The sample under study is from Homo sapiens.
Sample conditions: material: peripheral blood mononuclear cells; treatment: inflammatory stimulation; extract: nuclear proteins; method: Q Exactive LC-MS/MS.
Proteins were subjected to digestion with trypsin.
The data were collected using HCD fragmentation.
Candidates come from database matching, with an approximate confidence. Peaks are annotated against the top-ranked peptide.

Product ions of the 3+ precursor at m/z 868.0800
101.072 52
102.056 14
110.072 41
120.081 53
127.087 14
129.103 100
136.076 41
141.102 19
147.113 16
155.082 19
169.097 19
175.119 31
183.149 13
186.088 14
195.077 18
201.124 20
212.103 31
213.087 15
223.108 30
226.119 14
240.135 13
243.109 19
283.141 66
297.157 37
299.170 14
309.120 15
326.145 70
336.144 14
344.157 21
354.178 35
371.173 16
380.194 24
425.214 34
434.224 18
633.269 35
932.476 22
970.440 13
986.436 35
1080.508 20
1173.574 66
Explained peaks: Q immonium (101.072) | E immonium (102.056) | F immonium (120.081) | y1-H2O (129.103) | y1 (147.113) | b3 (243.109) | PGQ internal (283.141) | QAP internal (297.157) | b4-H2O (326.145) | b4 (344.157) | PGQA internal (354.178) | PLC[Carbamidomethyl] internal (371.173) | b5-H2O (425.214) | y4 (434.224) | PLC[Carbamidomethyl]FD internal (633.269) | y9 (932.476) | y12 (1173.574)
Call: GGQTVPGQAPLC[Carbamidomethyl]FDPGSPASDKTEGK via the M+1 peak, probability 0.55